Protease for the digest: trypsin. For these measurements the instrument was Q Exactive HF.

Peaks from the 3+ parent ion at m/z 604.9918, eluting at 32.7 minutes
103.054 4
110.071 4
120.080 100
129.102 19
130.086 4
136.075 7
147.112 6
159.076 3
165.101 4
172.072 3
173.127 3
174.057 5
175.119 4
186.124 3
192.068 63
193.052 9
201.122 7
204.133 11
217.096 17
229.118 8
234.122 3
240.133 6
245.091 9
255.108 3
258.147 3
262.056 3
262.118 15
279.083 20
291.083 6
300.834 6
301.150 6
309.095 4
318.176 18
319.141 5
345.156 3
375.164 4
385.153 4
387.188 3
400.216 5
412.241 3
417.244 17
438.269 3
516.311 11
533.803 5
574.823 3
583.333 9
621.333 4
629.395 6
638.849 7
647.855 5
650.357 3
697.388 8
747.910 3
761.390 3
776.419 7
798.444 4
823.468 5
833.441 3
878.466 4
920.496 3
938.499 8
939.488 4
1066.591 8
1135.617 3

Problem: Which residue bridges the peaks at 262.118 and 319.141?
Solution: The gap is 57.023, which matches glycine (G), residue mass 57.021.

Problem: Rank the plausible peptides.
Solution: FNGTVEVKDGHLVVNGK (99%)

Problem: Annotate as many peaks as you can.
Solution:
y1: 147.112
y2: 204.133
y3: 318.176
y4: 417.244
y5: 516.311
y6: 629.395
y8: 823.468
y8²⁺: 412.241
y9: 938.499
y10: 1066.591
y10²⁺: 533.803
y11²⁺: 583.333
y12²⁺: 647.855
y13²⁺: 697.388
y14²⁺: 747.910
y15²⁺: 776.419
y16²⁺: 833.441
b2: 262.118
b3: 319.141
y1-H2O: 129.102
y1-NH3: 130.086
y2-H2O: 186.124
y3-NH3: 301.150
y4-NH3: 400.216
y9-H2O: 920.496
y11-NH3²⁺: 574.823
y12-H2O²⁺: 638.849
b2-NH3: 245.091
a2: 234.122
int(GT): 159.076
int(NG): 172.072
int(TV-CO): 173.127
int(TV): 201.122
int(VE): 229.118
int(GTVE): 387.188
imm. H: 110.071
imm. F: 120.080

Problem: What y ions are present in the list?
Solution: y1, y2, y3, y4, y5, y6, y8, y9, y10, y11, y12, y13, y14, y15 and y16.